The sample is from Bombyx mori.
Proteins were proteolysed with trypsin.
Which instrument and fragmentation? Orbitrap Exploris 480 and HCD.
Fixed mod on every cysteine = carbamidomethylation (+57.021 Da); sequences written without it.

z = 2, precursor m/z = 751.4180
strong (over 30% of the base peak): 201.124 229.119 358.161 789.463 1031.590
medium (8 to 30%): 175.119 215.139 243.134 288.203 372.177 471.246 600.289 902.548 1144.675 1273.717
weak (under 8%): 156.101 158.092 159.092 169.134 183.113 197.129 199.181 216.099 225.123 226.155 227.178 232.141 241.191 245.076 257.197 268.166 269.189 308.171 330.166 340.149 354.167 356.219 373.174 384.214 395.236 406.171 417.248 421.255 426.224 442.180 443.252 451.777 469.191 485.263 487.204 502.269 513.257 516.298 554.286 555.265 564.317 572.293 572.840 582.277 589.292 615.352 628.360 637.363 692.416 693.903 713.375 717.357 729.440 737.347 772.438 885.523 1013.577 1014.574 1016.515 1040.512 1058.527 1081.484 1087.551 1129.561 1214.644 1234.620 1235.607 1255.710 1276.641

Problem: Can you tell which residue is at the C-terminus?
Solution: Arginine (R).

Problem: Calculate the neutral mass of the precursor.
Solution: Multiplying (m/z − 1.00728) by 2 gives a neutral mass of 1500.821 Da.

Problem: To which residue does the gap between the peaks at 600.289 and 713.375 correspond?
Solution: The spacing comes out at 113.086. That corresponds to leucine or isoleucine (L/I), residue mass 113.084.

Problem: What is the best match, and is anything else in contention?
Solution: DIELEIPKFEIR (almost certain)

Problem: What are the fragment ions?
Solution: 158.09: y1-NH3, 175.12: y1, 201.12: a2, 215.14: internal-IE-CO, 225.12: internal-IE-H2O, 226.16: internal-PK, 229.12: b2, 243.13: internal-IE, 288.20: y2, 330.17: a3, 340.15: b3-H2O, 354.17: internal-ELE-H2O, 356.22: internal-IEL, 358.16: b3, 372.18: internal-ELE, 395.24: y6^2, 417.25: y3, 443.25: a4, 451.78: y7^2, 471.25: b4, 485.26: internal-IELE, 502.27: internal-PKFE, 516.30: y8^2, 564.32: y4, 572.29: a5, 572.84: y9^2, 582.28: b5-H2O, 600.29: b5, 615.35: internal-PKFEI, 628.36: y10-H2O^2, 637.36: y10^2, 692.42: y5, 693.90: y11^2, 713.38: b6, 772.44: y6-NH3, 789.46: y6, 885.52: y7-NH3, 902.55: y7, 1013.58: y8-H2O, 1014.57: y8-H2O 13C, 1031.59: y8, 1144.68: y9, 1255.71: y10-H2O, 1273.72: y10

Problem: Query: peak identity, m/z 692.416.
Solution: m/z: 692.416 | Ion: y5 | Description: the last 5 residues (KFEIR), charge 1+

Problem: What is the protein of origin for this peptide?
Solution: Antichymotrypsin-1 (Q03383), residues 286 to 297 (other genes whose proteins hold it: 1).

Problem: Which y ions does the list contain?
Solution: y1, y2, y3, y4, y5, y6, y7, y8, y9, y10 and y11.